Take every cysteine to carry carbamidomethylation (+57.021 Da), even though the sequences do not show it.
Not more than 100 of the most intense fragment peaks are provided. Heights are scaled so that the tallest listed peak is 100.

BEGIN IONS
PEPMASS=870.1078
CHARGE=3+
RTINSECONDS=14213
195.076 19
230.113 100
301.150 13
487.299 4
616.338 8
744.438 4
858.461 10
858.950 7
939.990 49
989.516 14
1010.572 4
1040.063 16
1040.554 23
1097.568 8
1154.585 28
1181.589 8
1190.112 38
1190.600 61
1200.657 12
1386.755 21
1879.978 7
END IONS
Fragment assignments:
487.299: y4
616.338: y5
744.438: y6
1200.657: y10
1386.755: y12
858.461: y15^2+
939.990: y16^2+
989.516: y17^2+
1040.063: y18^2+
1097.568: y19^2+
1154.585: y20^2+
1190.112: y21^2+
230.113: b2
301.150: b3
1181.589: y21-NH3^2+
Best match: TQANN(deam)TVYTDLSVDELVKEALQR (confidence 80%); or TQAN(deam)NTVYTDLSVDELVKEALQR (confidence 15%)
Too few site-determining ions to place the modification firmly.
From protein: Phosphoenolpyruvate carboxykinase (ATP) (pckA, A5VX32) | Location: 2-24 | Protein's organism: Pseudomonas putida | Measured neutral mass: 2607.302 Da

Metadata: Sample organism: Pseudomonas putida KT2440. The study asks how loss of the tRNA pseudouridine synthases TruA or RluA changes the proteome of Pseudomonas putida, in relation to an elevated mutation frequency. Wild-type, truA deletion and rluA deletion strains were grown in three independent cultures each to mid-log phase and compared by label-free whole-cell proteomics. Cells grown in M9 glucose + casamino acids to mid-log (OD580 ~1.0); whole-cell proteome trypsin digested; label-free LC-MS/MS on Agilent 1200 nanoLC with LTQ Orbitrap XL; MaxQuant/Perseus quantification. The proteins had been digested by trypsin. Source instrument: LTQ Orbitrap XL.